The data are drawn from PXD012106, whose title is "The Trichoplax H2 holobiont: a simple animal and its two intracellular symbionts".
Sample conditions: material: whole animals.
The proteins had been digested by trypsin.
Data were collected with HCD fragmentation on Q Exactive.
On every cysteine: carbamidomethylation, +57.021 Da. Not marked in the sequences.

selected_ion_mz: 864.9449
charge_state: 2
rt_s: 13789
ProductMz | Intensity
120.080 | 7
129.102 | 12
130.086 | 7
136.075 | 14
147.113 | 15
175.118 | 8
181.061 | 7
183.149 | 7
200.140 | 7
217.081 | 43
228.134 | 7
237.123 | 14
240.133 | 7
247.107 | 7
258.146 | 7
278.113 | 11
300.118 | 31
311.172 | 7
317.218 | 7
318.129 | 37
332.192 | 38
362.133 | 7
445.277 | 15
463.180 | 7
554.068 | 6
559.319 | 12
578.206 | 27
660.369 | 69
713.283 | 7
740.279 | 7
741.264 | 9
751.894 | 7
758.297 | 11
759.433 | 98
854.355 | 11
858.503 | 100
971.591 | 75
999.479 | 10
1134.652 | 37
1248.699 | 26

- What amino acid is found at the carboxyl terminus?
  K = lysine.

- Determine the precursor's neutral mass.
  The m/z less the proton mass (1.00728), all multiplied by 2, is 1727.875 Da.

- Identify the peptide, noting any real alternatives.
  TDTYNYLVVTNLGQK
Chance of being right: 0.99

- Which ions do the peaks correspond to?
  y1-H2O+ at 129.102 | y1-NH3+ at 130.086 | immonium Y at 136.075 | y1+ at 147.113 | internal NL-CO at 200.140 | b2+ at 217.081 | internal NL at 228.134 | y2-NH3+ at 258.146 | internal YN at 278.113 | b3-H2O+ at 300.118 | b3+ at 318.129 | y3+ at 332.192 | y4+ at 445.277 | b4-H2O+ at 463.180 | y5+ at 559.319 | b5-NH3+ at 578.206 | y6+ at 660.369 | b6-H2O+ at 740.279 | b6-NH3+ at 741.264 | b6+ at 758.297 | y7+ at 759.433 | b7-NH3+ at 854.355 | y8+ at 858.503 | y9+ at 971.591 | y10+ at 1134.652 | y11+ at 1248.699